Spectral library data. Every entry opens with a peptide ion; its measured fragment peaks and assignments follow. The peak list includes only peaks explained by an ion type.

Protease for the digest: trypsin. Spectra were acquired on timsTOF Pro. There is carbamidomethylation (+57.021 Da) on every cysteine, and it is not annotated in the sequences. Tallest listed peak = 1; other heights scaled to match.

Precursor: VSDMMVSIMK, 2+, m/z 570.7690
263.087 = 0.226 (int MM) | 284.121 = 0.296 (b3-H2O) | 334.104 = 0.227 (int SDM) | 378.111 = 0.366 (int DMM) | 433.169 = 0.184 (b4) |
478.261 = 0.506 (y4) | 512.720 = 0.136 (y9-NH3++) | 564.211 = 0.291 (b5) | 577.331 = 1.000 (y5) | 708.373 = 0.605 (y6) |
839.405 = 0.373 (y7) | 954.436 = 0.670 (y8) | 1041.473 = 0.622 (y9)
Match probability: 0.99

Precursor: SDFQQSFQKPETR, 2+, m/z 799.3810
502.254 = 1.000 (y4) | 606.245 = 0.637 (b5) | 630.349 = 0.678 (y5) | 698.350 = 0.267 (y11++) | 790.861 = 0.954 (p-NH3++) |
905.476 = 0.343 (y7) | 992.506 = 0.403 (y8) | 1120.571 = 0.262 (y9)
Match probability: 0.99